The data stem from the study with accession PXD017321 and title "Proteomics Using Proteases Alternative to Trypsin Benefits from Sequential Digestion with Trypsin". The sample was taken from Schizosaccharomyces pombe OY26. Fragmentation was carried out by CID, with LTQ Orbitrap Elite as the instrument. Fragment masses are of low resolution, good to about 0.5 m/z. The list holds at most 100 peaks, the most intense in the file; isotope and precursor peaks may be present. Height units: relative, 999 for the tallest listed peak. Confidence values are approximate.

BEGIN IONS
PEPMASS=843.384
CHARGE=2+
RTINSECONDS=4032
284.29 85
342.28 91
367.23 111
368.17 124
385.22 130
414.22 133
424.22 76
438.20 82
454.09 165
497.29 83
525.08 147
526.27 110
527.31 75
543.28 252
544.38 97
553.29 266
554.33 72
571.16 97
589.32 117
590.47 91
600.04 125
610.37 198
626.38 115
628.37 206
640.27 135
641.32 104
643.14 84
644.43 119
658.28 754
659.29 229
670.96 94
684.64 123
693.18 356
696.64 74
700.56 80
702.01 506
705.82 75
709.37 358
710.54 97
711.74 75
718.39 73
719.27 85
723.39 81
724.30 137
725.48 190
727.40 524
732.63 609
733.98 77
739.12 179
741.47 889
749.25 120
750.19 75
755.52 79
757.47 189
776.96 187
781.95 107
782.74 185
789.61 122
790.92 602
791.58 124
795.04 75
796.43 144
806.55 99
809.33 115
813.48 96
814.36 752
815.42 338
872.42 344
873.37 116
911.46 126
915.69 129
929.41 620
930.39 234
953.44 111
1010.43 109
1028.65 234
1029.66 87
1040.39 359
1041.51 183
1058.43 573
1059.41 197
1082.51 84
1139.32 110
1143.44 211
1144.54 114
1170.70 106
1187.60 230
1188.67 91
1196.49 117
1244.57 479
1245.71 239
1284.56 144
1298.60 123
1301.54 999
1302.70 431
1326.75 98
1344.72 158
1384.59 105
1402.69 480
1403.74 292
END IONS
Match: IGITGGEEDGVDNSHVS 99%
Molecular formula: C68H108N20O30
Calculated monoisotopic mass: 1684.7540 Da
Share of listed intensity explained: 60%
Bonds covered: 12 of 16
Protein's organism: Schizosaccharomyces pombe
Cleavage: one end was not made by the enzyme
Stretches of unproven order: I1-I3, G10-V11, N13-S14
Fragment annotation: b3 (284.29) | y3 (342.28) | b4-H2O (367.23) | b4 (385.22) | a5 (414.22) | b5-H2O (424.22) | y5 (543.28) | y5 isotope (544.38) | b7-H2O (610.37) | b7 (628.37) | y6-H2O (640.27) | y6 (658.28) | y6 isotope (659.29) | y14++ (702.01) | b15++ (741.47) | b8 or y7 (757.47) | b16++ (790.92) | y8 (814.36) | y8 isotope (815.42) | b9 (872.42) | b9 isotope (873.37) | b10-H2O (911.46) | y9 (929.41) | y9 isotope (930.39) | b11-H2O (1010.43) | b11 (1028.65) | b11 isotope (1029.66) | y10 (1058.43) | y10 isotope (1059.41) | b12 (1143.44) | b12 isotope (1144.54) | y11 (1187.60) | y11 isotope (1188.67) | y12 (1244.57) | y12 isotope (1245.71) | y13-NH3 (1284.56) | y13 (1301.54) | y13 isotope (1302.70) | b14 (1344.72) | y14-H2O (1384.59) | y14 (1402.69) | y14 isotope (1403.74)